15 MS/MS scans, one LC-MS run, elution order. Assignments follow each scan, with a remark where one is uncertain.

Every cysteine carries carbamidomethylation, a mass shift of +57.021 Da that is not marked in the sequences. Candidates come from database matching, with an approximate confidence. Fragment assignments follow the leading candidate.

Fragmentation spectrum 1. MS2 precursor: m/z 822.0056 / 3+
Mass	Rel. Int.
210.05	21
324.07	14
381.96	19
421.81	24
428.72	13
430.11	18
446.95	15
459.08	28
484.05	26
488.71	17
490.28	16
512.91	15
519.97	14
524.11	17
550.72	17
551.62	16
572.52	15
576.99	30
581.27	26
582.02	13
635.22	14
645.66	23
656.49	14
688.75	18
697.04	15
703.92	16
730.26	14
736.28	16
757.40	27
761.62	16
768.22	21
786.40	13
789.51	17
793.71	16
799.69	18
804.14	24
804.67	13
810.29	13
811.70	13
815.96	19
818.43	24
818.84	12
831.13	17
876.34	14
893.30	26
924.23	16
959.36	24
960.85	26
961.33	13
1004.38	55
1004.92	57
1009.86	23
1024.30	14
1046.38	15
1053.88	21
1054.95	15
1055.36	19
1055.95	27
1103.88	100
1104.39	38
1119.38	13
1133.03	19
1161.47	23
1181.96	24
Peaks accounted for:
- 1161.47: y_10
- 645.66: y_11^2+
- 818.84: y_14^2+
- 876.34: y_15^2+
- 959.36: y_16^2+
- 1009.86: y_17^2+
- 1053.88: y_18^2+
- 1103.88: y_19^2+
- 1181.96: y_21^2+
- 924.23: b_17^2+
- 1004.92: y_18-H3PO4^2+
- 1133.03: y_21-H3PO4^2+
- 789.51: precursor-H3PO4^3+
Candidate sequences:
1. TGVTSTS[+79.9663]DSEEEGDDQEGEKKR | 70%
2. TGVTSTSDS[+79.9663]EEEGDDQEGEKKR | 10%
3. TGVTST[+79.9663]SDSEEEGDDQEGEKKR | 5%
Localization is not certain.

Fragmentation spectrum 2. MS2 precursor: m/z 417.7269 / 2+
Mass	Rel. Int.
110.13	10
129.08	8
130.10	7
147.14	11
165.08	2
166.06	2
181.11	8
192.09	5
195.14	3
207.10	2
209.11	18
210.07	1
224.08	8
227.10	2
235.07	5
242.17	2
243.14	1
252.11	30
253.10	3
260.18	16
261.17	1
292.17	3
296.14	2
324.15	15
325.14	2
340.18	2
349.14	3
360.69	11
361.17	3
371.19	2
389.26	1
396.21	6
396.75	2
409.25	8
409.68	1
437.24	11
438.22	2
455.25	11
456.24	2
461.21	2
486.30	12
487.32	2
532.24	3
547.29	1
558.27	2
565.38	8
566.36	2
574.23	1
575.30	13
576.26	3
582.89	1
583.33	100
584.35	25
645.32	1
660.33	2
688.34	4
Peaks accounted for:
- 147.14: y_1
- 260.18: y_2
- 486.30: y_4
- 583.33: y_5
- 292.17: y_5^2+
- 360.69: y_6^2+
- 252.11: b_2
- 349.14: b_3
- 575.30: b_5
- 688.34: b_6
- 129.08: y_1-H2O
- 565.38: y_5-H2O
- 558.27: b_5-NH3
- 224.08: a_2
- 110.13: Imm-H
- 487.32: y_4 isotope
- 576.26: b_5 isotope
- 584.35: y_5 isotope
Candidate sequences:
1. [+43.0058]-AHPPELK | 85%

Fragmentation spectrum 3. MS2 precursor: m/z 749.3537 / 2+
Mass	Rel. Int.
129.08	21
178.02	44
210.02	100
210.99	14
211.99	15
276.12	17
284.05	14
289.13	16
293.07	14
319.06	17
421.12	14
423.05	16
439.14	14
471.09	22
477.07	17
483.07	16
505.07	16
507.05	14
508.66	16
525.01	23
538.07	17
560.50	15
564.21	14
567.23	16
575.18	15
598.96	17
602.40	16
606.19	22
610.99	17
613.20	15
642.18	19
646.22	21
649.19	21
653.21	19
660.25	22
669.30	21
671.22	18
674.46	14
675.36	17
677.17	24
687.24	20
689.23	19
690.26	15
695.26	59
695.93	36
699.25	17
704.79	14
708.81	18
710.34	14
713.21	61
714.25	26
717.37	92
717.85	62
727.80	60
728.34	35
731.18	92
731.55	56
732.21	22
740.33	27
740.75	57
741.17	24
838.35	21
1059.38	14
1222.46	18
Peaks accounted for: -
Candidate sequences: none found

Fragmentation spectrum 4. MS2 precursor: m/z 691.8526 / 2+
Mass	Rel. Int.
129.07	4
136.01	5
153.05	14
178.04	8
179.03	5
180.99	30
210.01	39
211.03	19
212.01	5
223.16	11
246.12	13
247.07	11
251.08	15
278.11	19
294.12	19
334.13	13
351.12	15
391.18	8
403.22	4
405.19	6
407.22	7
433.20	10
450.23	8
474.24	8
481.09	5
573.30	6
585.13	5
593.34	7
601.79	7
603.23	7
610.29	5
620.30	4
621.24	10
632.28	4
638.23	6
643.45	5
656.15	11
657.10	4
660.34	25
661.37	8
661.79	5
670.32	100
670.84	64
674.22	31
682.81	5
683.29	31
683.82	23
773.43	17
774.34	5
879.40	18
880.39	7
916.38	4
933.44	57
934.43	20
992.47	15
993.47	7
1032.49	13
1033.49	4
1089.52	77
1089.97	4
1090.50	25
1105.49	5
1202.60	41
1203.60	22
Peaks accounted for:
- 403.22: y_3
- 474.24: y_4
- 573.30: y_5
- 660.34: y_6
- 773.43: y_7
- 933.44: y_8
- 1032.49: y_9
- 1089.52: y_10
- 1202.60: y_11
- 601.79: y_11^2+
- 180.99: b_1
- 294.12: b_2
- 351.12: b_3
- 450.23: b_4
- 610.29: b_5
- 916.38: y_8-NH3
- 334.13: b_3-NH3
- 433.20: b_4-NH3
- 153.05: a_1
- 683.29: precursor-H2O^2+
- 683.82: precursor-NH3^2+
- 661.37: y_6 isotope
- 774.34: y_7 isotope
- 934.43: y_8 isotope
- 1033.49: y_9 isotope
- 1203.60: y_11 isotope
Candidate sequences:
1. [+43.0058]-HIGVCISVANNR | 45%
2. [+43.0058]-HLGVCISVANNR | 45%
The I/L forms fit the peaks equally well.

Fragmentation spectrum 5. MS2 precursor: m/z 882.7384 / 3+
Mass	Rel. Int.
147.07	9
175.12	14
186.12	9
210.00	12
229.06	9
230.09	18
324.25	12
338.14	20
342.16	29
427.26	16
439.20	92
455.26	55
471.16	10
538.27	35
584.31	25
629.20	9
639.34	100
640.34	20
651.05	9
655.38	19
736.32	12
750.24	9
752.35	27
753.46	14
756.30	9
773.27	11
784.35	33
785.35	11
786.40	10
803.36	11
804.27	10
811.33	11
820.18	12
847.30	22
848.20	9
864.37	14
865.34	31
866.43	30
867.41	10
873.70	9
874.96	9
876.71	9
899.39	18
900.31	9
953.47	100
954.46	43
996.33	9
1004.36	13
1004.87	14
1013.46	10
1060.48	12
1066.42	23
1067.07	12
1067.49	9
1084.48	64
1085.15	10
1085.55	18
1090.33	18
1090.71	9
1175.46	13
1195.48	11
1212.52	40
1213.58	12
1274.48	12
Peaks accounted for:
- 175.12: y_1
- 338.14: y_2
- 439.20: y_3
- 538.27: y_4
- 639.34: y_5
- 752.35: y_6
- 866.43: y_7
- 953.47: y_8
- 1084.48: y_9
- 1212.52: y_10
- 229.06: b_2
- 342.16: b_3
- 455.26: b_4
- 584.31: b_5
- 655.38: b_6
- 784.35: b_7
- 899.39: b_8
- 1013.46: b_9
- 1274.48: b_11
- 847.30: b_14^2+
- 1004.87: b_17^2+
- 865.34: y_14-H2O^2+
- 324.25: b_3-H2O
- 427.26: a_4
- 996.33: y_16^2+ or b_9-NH3
- 876.71: precursor-H2O^3+
- 640.34: y_5 isotope
- 753.46: y_6 isotope
- 785.35: b_7 isotope
- 867.41: y_7 isotope
- 900.31: b_8 isotope
- 954.46: y_8 isotope
- 1213.58: y_10 isotope
Candidate sequences:
1. [+43.0058]-GKLIEAEDNM[+15.9949]NCQMSNITVTYR | 60%

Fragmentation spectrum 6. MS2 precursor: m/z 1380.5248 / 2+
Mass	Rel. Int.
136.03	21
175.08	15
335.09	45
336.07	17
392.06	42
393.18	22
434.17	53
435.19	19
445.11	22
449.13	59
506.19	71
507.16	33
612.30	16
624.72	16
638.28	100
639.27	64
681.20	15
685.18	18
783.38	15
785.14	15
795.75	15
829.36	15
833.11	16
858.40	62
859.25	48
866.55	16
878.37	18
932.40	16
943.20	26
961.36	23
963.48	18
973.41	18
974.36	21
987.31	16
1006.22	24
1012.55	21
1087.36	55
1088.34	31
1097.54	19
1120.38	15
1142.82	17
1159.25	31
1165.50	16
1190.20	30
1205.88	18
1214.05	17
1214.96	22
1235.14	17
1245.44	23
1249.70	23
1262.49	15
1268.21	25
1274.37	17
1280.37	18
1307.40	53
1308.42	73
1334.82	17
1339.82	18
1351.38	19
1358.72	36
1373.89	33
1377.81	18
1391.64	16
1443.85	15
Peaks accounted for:
- 175.08: y_1
- 434.17: y_4
- 638.28: y_6
- 858.40: y_8
- 973.41: y_9
- 1087.36: y_10
- 1307.40: y_12
- 335.09: b_3
- 392.06: b_4
- 449.13: b_5
- 506.19: b_6
- 783.38: b_9 or y_7-H2O
- 136.03: Imm-Y
- 435.19: y_4 isotope
- 1088.34: y_10 isotope
Candidate sequences:
1. [+43.0058]-GAYGGGYGGYDDYNGYNDGYGFGSDR | 90%

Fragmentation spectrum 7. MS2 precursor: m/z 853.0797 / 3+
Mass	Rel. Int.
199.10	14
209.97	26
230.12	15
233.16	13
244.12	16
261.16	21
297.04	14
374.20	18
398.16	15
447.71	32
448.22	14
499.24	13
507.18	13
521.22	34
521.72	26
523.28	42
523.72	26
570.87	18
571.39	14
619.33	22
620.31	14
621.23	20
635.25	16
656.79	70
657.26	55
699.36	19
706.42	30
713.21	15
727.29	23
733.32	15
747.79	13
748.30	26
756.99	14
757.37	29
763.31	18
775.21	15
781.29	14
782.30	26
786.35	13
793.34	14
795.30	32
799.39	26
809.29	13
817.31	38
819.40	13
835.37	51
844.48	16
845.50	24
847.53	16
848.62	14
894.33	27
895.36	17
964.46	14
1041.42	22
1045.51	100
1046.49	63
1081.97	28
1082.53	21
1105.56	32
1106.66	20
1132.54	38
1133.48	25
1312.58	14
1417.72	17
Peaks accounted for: -
Candidate sequences: no peptide assigned

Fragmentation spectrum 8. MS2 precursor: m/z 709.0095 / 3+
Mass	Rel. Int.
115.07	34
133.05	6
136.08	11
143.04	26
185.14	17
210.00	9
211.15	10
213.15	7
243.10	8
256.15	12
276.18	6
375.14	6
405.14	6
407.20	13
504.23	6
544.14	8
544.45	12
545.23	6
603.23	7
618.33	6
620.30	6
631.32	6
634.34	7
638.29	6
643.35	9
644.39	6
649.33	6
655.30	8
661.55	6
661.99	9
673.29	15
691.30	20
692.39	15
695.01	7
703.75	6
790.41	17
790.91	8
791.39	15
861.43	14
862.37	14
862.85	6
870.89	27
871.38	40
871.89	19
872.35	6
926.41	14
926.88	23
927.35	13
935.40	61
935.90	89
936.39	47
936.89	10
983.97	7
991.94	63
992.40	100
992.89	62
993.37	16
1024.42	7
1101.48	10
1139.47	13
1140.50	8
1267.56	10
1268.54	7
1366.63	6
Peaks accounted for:
- 276.18: y_2
- 407.20: y_3
- 544.45: y_4
- 643.35: y_5
- 790.41: y_6
- 861.43: y_7
- 1024.42: y_8
- 1139.47: y_9
- 1267.56: y_10
- 634.34: y_10^2+
- 1366.63: y_11
- 790.91: y_13^2+
- 871.38: y_14^2+
- 935.90: y_15^2+
- 992.40: y_16^2+
- 661.99: y_16^3+
- 143.04: b_1
- 256.15: b_2
- 1101.48: b_9
- 926.41: y_15-H2O^2+
- 115.07: a_1
- 862.37: y_14-NH3^2+ or y_14-H2O^2+
- 136.08: Imm-Y
- 1140.50: y_9 isotope
- 1268.54: y_10 isotope
Candidate sequences:
1. [+43.0058]-VIECDVVKDYAFVHMEK | 85%

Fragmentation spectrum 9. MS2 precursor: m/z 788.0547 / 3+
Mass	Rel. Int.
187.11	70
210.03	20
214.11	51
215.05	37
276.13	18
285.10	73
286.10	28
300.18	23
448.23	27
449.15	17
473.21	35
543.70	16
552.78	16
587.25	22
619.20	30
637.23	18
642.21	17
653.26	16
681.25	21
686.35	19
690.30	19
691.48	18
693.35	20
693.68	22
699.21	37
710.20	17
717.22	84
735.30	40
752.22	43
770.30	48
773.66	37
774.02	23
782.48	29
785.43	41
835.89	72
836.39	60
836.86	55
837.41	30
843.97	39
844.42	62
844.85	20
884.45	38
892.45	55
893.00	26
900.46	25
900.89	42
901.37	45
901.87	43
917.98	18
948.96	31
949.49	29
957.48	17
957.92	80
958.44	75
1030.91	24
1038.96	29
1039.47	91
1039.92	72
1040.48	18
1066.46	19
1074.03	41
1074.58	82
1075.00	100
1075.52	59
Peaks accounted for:
- 276.13: y_2
- 653.26: y_5
- 699.21: y_12^2+
- 901.37: y_15^2+
- 957.92: y_16^2+
- 1039.47: y_17^2+
- 693.68: y_17^3+
- 1075.00: y_18^2+
- 717.22: y_18^3+
- 214.11: b_2
- 285.10: b_3
- 448.23: b_4
- 690.30: b_6
- 1066.46: b_9
Candidate sequences:
1. [+43.0058]-GIAYIEFKTEADAEKTFEEK | 85%

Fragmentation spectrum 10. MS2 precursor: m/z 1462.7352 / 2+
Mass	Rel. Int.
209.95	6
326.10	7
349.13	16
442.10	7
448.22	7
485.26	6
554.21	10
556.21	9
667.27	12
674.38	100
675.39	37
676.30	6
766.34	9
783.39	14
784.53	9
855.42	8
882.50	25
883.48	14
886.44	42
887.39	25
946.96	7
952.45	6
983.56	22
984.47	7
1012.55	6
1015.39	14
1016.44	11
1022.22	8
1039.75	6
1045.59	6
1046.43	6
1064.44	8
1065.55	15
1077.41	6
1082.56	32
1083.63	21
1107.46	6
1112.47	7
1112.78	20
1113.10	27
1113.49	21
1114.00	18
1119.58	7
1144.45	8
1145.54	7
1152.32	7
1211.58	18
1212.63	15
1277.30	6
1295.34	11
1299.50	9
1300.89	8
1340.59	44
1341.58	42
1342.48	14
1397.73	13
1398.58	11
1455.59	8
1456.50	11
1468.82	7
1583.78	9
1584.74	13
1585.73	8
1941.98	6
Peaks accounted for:
- 349.13: y_3
- 448.22: y_4
- 674.38: y_6
- 886.44: y_8
- 1015.39: y_9
- 1144.45: y_10
- 1340.59: y_12
- 1455.59: y_13
- 1299.50: y_23^2+
- 783.39: b_7
- 882.50: b_8
- 983.56: b_9
- 1082.56: b_10
- 1211.58: b_11
- 1397.73: b_12
- 1468.82: b_13
- 1583.78: b_14
- 1012.55: y_18-H2O^2+
- 667.27: b_6-NH3
- 766.34: b_7-NH3
- 1064.44: b_10-H2O
- 1065.55: b_10-NH3
- 485.26: a_4
- 675.39: y_6 isotope
- 883.48: b_8 isotope
- 887.39: y_8 isotope
- 984.47: b_9 isotope
- 1016.44: y_9 isotope
- 1083.63: b_10 isotope
- 1145.54: y_10 isotope
- 1212.63: b_11 isotope
- 1341.58: y_12 isotope
- 1398.58: b_12 isotope
Candidate sequences:
1. VKVWGNVVTVEWADPVEEPDPEVMAK via the M+1 peak | 99%

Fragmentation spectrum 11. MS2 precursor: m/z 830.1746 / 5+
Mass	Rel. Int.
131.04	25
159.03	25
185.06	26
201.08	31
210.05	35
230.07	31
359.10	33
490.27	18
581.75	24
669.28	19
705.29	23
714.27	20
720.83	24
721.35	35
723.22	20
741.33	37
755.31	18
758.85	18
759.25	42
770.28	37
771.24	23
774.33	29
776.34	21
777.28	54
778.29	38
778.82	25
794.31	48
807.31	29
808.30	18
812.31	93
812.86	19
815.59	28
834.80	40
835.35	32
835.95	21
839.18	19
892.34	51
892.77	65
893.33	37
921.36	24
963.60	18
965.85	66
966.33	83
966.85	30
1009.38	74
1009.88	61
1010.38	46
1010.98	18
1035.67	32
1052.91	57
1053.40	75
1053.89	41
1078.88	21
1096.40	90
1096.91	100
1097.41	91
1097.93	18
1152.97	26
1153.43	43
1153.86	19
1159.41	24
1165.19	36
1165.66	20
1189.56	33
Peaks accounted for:
- 581.75: y_8^2+
- 720.83: y_10^2+
- 1153.43: y_18^2+
- 839.18: y_20^3+
- 159.03: b_2
- 230.07: b_3
- 359.10: b_4
- 490.27: b_5
- 921.36: b_18^2+
- 714.27: y_5-NH3
- 131.04: a_2
Candidate sequences:
1. SAAEMYGSVTEHPSPSPLLSSSFDLDYDFQRDYYDR via the M+1 peak | 90%

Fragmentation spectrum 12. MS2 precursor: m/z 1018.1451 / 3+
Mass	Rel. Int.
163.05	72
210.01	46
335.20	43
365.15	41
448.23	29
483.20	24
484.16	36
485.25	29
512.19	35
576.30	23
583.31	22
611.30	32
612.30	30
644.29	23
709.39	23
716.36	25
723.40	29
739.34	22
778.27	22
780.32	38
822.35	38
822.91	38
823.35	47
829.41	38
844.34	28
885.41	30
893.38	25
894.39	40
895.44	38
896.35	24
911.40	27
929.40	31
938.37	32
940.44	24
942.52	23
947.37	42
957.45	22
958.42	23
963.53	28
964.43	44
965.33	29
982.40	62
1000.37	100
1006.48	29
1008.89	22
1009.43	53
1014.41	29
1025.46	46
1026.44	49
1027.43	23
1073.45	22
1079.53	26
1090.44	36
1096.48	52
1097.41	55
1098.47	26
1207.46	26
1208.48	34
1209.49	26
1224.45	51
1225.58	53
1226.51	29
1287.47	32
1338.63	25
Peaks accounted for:
- 335.20: y_3
- 448.23: y_4
- 576.30: y_5
- 723.40: y_6
- 780.32: y_7
- 895.44: y_8
- 1026.44: y_9
- 1097.41: y_10
- 1225.58: y_11
- 1338.63: y_12
- 982.40: y_19^2+
- 1096.48: y_21^2+
- 365.15: b_3
- 512.19: b_4
- 611.30: b_5
- 1090.44: b_9
- 822.35: b_15^2+
- 1014.41: b_19^2+
- 844.34: b_7-NH3
- 958.42: b_8-H2O
- 1073.45: b_9-NH3
- 583.31: a_5
- 1079.53: b_20^2+ or y_10-H2O
- 896.35: y_8 isotope
- 1027.43: y_9 isotope
- 1098.47: y_10 isotope
- 1226.51: y_11 isotope
Candidate sequences:
1. CFGFVSYDNPVSAQAAIQAMN[+0.9840]GFQIGMK | 70%
2. CFGFVSYDNPVSAQAAIQAMNGFQIGMK via the M+1 peak | 15%
Deamidation and a 13C precursor both add about 1 Da.

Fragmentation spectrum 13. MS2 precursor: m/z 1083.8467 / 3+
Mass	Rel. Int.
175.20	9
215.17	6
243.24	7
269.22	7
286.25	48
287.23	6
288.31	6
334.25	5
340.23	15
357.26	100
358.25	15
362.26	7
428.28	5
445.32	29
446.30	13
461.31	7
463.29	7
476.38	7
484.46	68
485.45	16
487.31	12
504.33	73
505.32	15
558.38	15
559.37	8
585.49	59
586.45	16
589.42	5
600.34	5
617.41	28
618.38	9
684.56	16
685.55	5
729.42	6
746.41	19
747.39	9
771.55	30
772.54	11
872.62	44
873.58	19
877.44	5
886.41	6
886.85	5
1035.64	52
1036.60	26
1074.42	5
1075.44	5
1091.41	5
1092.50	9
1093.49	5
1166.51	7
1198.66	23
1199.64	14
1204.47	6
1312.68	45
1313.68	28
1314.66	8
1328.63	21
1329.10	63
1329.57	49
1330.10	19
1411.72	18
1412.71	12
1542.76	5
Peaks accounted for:
- 175.20: y_1
- 288.31: y_2
- 484.46: y_4
- 585.49: y_5
- 684.56: y_6
- 771.55: y_7
- 872.62: y_8
- 1035.64: y_9
- 1198.66: y_10
- 1312.68: y_11
- 1411.72: y_12
- 1542.76: y_13
- 286.25: b_2
- 357.26: b_3
- 504.33: b_4
- 617.41: b_5
- 746.41: b_6
- 877.44: b_7
- 1092.50: b_9
- 269.22: b_2-NH3
- 340.23: b_3-NH3
- 487.31: b_4-NH3
- 600.34: b_5-NH3
- 729.42: b_6-NH3
- 476.38: a_4
- 589.42: a_5
- 358.25: b_3 isotope
- 485.45: y_4 isotope
- 505.32: b_4 isotope
- 586.45: y_5 isotope
- 618.38: b_5 isotope
- 685.55: y_6 isotope
- 747.39: b_6 isotope
- 772.54: y_7 isotope
- 873.58: y_8 isotope
- 1036.60: y_9 isotope
- 1093.49: b_9 isotope
- 1199.64: y_10 isotope
- 1313.68: y_11 isotope
- 1412.71: y_12 isotope
Candidate sequences:
1. [+43.0058]-NQAFIEMNTEEAANTMVNYYTSVTPVLR | 70%

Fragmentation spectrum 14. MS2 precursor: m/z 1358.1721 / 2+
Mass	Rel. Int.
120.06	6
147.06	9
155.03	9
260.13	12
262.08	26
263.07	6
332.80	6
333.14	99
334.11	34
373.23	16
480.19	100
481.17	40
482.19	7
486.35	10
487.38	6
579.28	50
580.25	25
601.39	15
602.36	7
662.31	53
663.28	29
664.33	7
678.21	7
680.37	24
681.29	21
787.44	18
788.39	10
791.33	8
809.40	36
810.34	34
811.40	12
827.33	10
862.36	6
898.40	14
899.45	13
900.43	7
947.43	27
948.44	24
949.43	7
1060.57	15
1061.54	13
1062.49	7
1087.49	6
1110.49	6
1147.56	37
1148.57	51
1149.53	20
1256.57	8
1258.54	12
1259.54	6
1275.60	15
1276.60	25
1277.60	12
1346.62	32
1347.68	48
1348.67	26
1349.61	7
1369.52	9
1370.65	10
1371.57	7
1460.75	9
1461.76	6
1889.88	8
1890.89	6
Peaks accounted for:
- 147.06: y_1
- 260.13: y_2
- 373.23: y_3
- 486.35: y_4
- 601.39: y_5
- 787.44: y_7
- 947.43: y_8
- 1060.57: y_9
- 1147.56: y_10
- 1275.60: y_11
- 1346.62: y_12
- 262.08: b_2
- 333.14: b_3
- 480.19: b_4
- 579.28: b_5
- 680.37: b_6
- 827.33: b_7
- 898.40: b_8
- 1256.57: b_11
- 1369.52: b_12
- 1258.54: y_11-NH3
- 662.31: b_6-H2O
- 809.40: b_7-H2O
- 1110.49: b_10-H2O
- 120.06: Imm-F
- 481.17: b_4 isotope
- 580.25: b_5 isotope
- 602.36: y_5 isotope
- 663.28: b_6-H2O isotope
- 788.39: y_7 isotope
- 1259.54: y_11-NH3 isotope
Candidate sequences:
1. [+43.0058]-AFAFVTFADDQIAQSLCGEDLIIK | 90%

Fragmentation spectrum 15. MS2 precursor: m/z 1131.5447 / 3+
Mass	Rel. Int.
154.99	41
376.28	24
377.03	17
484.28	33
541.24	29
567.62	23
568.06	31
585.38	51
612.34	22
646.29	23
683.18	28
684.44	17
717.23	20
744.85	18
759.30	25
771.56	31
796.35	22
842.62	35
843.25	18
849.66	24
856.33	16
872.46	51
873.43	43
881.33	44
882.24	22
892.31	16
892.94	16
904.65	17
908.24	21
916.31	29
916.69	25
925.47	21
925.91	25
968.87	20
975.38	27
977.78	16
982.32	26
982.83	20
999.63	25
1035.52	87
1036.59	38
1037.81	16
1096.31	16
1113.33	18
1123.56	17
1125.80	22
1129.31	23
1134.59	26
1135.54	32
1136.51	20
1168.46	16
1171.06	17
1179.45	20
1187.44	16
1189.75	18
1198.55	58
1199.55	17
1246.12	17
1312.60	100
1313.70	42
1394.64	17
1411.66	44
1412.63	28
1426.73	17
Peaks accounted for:
- 484.28: y_4
- 585.38: y_5
- 684.44: y_6
- 771.56: y_7
- 872.46: y_8
- 1035.52: y_9
- 1198.55: y_10
- 1312.60: y_11
- 1411.66: y_12
- 1187.44: y_21^2+
- 646.29: b_6
- 759.30: b_7
- 1134.59: b_10
- 568.06: b_10^2+
- 925.91: b_17^2+
- 1179.45: b_21^2+
- 1394.64: y_12-NH3
- 982.83: b_18-NH3^2+ or b_18-H2O^2+
- 1125.80: precursor-H2O^3+
- 1036.59: y_9 isotope
- 1199.55: y_10 isotope
- 1313.70: y_11 isotope
- 1412.63: y_12 isotope
Candidate sequences:
1. GKNQAFIEMN[+0.9840]TEEAANTMVNYYTSVTPVLR | 85%
2. GKNQAFIEMNTEEAAN[+0.9840]TMVNYYTSVTPVLR | 5%
Localization is not certain.

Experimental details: Sample species: Homo sapiens. Digestion: trypsin. MS2 spectra: HCD, acquired on Orbitrap Fusion Lumos. Fragment tolerance: 0.5 m/z.